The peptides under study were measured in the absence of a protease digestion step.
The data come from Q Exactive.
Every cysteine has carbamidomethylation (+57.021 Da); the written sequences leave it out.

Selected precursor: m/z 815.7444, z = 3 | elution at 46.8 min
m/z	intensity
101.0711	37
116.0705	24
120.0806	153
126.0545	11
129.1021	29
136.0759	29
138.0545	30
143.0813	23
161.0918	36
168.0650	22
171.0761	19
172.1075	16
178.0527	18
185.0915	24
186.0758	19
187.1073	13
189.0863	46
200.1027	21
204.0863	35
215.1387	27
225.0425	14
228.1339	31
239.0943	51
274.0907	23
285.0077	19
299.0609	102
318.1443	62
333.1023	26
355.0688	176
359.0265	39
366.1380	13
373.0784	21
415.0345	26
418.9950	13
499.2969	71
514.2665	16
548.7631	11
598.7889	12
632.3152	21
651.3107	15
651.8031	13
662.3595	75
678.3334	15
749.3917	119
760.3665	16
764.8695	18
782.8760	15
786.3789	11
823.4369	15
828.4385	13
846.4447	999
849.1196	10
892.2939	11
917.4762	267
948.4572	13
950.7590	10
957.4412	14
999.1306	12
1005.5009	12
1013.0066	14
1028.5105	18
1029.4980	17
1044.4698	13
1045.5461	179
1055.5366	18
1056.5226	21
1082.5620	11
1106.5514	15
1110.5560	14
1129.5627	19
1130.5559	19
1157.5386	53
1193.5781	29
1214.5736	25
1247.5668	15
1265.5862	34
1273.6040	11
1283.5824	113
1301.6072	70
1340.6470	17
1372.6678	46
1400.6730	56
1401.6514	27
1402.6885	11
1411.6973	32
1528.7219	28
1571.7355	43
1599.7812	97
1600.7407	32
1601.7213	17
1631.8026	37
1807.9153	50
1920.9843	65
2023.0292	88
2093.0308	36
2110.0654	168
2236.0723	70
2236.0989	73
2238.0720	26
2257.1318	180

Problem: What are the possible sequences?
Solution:
- STFSTNYRSLGSVQAPSYGARPV, 0.99

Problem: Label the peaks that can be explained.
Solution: y2 at 215.14, y5 at 499.30, y6 at 662.36, y7 at 749.39, y8 at 846.44, y9 at 917.48, y10 at 1045.55, y19 at 2023.03, y20 at 2110.07, y20++ at 1055.54, y21 at 2257.13, b2 at 189.09, b8 at 957.44, b9 at 1044.47, b11 at 1214.57, b12 at 1301.61, b12++ at 651.31, b13 at 1400.67, b14 at 1528.72, b14++ at 764.87, b15 at 1599.78, y8-H2O at 828.44, y10-NH3 at 1028.51, y10-H2O++ at 514.27, y20-NH3 at 2093.03, b2-H2O at 171.08, b3-H2O at 318.14, b11-H2O++ at 598.79, b12-H2O at 1283.58, a2 at 161.09, internal QA-CO at 172.11, internal PS at 185.09, internal SV at 187.11, internal QA at 200.10, internal VQ at 228.13, internal PSYGAR at 632.32, immonium Q at 101.07, immonium F at 120.08, immonium Y at 136.08

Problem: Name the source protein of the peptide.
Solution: Keratin, type I cytoskeletal 18 (KRT18, P05783, Homo sapiens), residues 7 to 29.

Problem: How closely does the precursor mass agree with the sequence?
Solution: Using the theoretical m/z of 815.7434, one obtains an error of +1.2 ppm.

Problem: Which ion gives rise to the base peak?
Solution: m/z 846.4447 corresponds to y8, i.e. the last 8 residues (PSYGARPV), charge 1+.